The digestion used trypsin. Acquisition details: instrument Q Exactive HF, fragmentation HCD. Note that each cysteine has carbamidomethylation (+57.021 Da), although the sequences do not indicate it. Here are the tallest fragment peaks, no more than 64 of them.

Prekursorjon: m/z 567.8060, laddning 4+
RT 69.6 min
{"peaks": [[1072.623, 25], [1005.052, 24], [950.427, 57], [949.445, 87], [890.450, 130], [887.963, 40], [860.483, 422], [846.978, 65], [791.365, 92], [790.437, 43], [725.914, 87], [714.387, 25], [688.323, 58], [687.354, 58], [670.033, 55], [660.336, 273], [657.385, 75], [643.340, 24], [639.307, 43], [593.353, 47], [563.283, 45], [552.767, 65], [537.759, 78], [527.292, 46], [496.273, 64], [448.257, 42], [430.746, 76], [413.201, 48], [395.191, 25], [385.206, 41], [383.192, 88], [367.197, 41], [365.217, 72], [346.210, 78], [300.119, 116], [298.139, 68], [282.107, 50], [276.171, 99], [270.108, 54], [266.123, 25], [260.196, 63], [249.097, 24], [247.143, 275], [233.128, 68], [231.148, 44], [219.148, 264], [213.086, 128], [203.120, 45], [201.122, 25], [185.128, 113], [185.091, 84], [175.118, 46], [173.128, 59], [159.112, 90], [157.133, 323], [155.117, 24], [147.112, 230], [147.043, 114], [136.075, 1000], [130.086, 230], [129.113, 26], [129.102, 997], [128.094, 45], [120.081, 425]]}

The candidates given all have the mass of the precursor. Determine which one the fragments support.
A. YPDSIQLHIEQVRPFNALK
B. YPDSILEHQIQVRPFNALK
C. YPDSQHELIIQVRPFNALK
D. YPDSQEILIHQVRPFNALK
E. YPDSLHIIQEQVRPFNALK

Best fit: B
For the b and y ions, the match counts are 5 for A, 10 for B, 5 for C, 4 for D and 5 for E.

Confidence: confident, 99%
What each peak is: 147.11 -> y1, 260.20 -> y2, 1072.62 -> y9, 593.35 -> y10^2, 657.39 -> y11^2, 725.91 -> y12^2, 790.44 -> y13^2, 527.29 -> y13^3, 846.98 -> y14^2, 670.03 -> y17^3, 129.10 -> y1-H2O, 130.09 -> y1-NH3, 233.13 -> a2, 282.11 -> int(PDS-H2O), 300.12 -> int(PDS), 413.20 -> int(PDSI), 120.08 -> imm. F, 129.11 -> imm. R, 136.08 -> imm. Y